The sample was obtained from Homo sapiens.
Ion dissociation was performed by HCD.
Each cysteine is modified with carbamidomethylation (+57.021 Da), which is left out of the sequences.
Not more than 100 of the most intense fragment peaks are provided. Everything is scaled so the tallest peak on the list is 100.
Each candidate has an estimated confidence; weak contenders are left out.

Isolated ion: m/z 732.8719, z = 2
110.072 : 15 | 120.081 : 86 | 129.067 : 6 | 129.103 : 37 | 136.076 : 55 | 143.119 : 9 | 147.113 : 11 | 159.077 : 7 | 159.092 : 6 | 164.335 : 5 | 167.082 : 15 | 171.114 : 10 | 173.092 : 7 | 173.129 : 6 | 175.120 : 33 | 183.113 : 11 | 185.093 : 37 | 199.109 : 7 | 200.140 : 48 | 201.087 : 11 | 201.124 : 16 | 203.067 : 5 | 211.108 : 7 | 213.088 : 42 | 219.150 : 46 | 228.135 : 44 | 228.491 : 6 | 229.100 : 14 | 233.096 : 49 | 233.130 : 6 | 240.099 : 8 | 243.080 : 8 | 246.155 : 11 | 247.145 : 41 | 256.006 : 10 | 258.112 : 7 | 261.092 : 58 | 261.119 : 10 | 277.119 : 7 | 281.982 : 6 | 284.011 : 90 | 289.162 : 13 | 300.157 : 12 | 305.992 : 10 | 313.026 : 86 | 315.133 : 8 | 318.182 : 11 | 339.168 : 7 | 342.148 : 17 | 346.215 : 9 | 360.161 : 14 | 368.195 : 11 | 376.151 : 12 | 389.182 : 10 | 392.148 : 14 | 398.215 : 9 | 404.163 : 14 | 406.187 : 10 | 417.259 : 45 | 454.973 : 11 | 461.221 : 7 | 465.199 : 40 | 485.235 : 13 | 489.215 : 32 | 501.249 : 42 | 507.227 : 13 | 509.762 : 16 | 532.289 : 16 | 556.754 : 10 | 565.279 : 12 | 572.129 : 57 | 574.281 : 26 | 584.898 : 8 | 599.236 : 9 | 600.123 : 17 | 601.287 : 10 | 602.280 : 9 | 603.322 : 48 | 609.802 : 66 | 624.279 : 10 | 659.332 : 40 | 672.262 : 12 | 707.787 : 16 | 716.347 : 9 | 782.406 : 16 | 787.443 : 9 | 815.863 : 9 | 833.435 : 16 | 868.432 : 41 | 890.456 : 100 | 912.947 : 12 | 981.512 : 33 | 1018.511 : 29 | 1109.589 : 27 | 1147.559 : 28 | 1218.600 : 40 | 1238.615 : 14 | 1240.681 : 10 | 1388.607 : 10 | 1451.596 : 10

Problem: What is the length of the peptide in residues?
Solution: Residue count: 13.

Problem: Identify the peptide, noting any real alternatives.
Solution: FVAEQGVMADKNR
Estimated confidence: 99%
Lower-ranked matches: none in contention

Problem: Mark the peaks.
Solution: 120.081 [imm. F], 175.120 [y1], 219.150 [a2], 247.145 [b2], 289.162 [y2], 300.157 [VAE internal], 315.133 [EQG internal], 318.182 [b3], 417.259 [y3], 501.249 [y9-NH3 2+], 509.762 [y9 2+], 532.289 [y4], 565.279 [y10-H2O 2+], 574.281 [y10 2+], 601.287 [y11-NH3 2+], 603.322 [y5], 609.802 [y11 2+], 659.332 [y12 2+], 716.347 [y6-H2O], 833.435 [y7], 890.456 [y8], 1018.511 [y9], 1147.559 [y10], 1218.600 [y11]

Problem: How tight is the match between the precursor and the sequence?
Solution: Since the calculated m/z is 732.8668, the error works out to +6.9 ppm.

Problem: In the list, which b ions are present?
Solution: b2 and b3.